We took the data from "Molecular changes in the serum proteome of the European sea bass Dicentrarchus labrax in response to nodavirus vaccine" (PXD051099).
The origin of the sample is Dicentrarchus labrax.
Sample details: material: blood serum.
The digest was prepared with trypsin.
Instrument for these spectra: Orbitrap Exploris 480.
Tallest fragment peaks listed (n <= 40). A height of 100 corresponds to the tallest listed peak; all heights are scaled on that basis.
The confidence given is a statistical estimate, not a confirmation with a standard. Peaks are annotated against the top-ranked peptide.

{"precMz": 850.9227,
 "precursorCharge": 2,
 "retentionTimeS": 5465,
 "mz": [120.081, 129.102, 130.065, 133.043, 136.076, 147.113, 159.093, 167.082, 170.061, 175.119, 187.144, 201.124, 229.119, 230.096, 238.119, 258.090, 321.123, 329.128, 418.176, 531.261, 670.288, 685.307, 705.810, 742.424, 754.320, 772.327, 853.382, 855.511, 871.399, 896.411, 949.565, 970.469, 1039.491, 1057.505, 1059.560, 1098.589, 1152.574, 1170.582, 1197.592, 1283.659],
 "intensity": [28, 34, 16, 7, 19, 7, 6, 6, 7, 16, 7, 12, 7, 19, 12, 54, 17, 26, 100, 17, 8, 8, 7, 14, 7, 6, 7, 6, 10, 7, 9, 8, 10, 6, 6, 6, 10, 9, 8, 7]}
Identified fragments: 418.176 (y4), 258.090 (internal PC(+57.02)), 329.128 (b3), 230.096 (internal PC(+57.02)-28), 321.123 (y3), 531.261 (y5), 201.124 (internal SI), 871.399 (b8), 1039.491 (b10-18), 1152.574 (b11-18), 1170.582 (b11), 970.469 (b9), 133.043 (Imm-C(cam)), 853.382 (b8-18), 1283.659 (b12), 754.320 (b7-18), 772.327 (b7), 1057.505 (b10)
Proposed peptide: C(+39.99)KGEQVSVVSILPC(+57.02)AA (likely, 70%)